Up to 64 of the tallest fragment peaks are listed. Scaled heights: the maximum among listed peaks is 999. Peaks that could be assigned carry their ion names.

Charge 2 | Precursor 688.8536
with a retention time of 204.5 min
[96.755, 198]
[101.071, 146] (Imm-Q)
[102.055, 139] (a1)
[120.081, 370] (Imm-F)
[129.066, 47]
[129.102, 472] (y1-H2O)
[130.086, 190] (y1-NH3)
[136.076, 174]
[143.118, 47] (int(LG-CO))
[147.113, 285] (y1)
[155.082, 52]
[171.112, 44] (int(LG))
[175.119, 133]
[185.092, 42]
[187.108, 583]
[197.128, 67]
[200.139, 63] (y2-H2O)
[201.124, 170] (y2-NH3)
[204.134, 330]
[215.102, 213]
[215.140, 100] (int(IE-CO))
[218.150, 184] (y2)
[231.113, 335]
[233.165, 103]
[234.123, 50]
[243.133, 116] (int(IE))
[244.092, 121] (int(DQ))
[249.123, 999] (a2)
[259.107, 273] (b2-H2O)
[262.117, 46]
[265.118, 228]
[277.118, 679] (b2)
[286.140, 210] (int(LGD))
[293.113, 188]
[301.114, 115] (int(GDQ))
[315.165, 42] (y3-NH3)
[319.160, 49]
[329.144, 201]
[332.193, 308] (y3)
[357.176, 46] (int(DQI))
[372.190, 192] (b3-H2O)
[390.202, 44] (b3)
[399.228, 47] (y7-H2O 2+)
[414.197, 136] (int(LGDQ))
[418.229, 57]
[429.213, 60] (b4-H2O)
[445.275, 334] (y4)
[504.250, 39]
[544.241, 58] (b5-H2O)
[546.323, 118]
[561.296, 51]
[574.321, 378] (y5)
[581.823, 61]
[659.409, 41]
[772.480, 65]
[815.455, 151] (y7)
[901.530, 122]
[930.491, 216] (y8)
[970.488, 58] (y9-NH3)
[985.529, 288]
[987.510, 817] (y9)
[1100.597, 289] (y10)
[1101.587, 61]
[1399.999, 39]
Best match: EFLGDQIELNAK
Conf.: secure, 99%
PTMs: none
Molecular formula: C61H97N15O21
Precursor error: -4.1 ppm
Share of listed intensity explained: 66%
Bond coverage: 9 of 11
Precursor neutral mass: 1375.693 Da

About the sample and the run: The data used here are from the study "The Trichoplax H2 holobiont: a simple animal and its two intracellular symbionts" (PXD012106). This one is from Trichoplax sp. H2. Sample details: material: whole animals. Protease: trypsin. Instrument and fragmentation method: Q Exactive, HCD.